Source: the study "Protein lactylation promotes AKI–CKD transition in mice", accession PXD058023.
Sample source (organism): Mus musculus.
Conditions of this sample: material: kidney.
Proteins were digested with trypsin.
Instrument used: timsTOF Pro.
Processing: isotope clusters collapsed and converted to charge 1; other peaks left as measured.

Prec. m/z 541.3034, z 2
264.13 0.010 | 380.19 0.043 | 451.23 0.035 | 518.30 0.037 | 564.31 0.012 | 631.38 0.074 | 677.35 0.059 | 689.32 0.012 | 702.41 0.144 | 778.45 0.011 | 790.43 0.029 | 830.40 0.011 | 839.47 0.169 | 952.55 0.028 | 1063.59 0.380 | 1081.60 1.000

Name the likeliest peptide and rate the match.
ELHAIK[hydroxyisobutyryl]ER (confidence 0.90)

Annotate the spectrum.
1081.60  precursor
839.47  y(6)
702.41  y(5)
631.38  y(4)
380.19  b(3)
518.30  y(3)
451.23  b(4)
952.55  y(7)
564.31  b(5)
778.45  b(6)

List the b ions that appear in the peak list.
b3, b4, b5 and b6.

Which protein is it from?
Probable ATP-dependent RNA helicase DDX23 (Ddx23, D3Z0M9), residues 245 to 252.

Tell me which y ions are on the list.
y3, y4, y5, y6 and y7.

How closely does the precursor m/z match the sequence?
Since the calculated m/z is 541.3037, the error works out to -0.5 ppm.